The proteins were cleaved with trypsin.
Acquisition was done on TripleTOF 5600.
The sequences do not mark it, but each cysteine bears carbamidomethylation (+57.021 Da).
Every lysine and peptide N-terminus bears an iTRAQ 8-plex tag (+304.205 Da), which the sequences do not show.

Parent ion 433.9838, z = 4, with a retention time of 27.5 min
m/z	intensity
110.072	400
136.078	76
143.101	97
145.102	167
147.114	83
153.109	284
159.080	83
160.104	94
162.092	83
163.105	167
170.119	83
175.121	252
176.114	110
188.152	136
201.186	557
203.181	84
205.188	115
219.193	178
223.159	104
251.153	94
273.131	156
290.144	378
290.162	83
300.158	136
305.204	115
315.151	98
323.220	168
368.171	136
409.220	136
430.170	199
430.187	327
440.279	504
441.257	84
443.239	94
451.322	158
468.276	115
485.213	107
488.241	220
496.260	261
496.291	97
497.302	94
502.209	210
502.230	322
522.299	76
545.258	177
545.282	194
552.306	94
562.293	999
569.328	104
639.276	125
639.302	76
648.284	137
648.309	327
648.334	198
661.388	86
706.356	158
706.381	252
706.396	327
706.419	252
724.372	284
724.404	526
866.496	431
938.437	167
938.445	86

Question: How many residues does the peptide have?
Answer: 12 residues in total.

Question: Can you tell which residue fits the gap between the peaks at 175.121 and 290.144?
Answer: Delta = 115.023; match: aspartate (D) (residue mass 115.027).

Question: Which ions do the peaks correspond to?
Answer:
- 175.121: y1
- 290.144: y2
- 502.230: y4
- 639.276: y5
- 938.437: y8
- 569.328: b2
- 368.171: y6-17^2
- 110.072: imm H
- 136.078: imm Y

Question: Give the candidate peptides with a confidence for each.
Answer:
1. TYIIGELHPDDR (prob. 98%)

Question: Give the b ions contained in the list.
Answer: b2.

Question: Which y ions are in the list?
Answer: y1, y2, y4, y5 and y8.

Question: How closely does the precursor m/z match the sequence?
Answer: Computed m/z 433.9847, giving -2.2 ppm error.

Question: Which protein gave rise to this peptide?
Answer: Cytochrome b5 heme-binding domain-containing protein (CYB5A, A0ABI7X656), residues 78 to 89.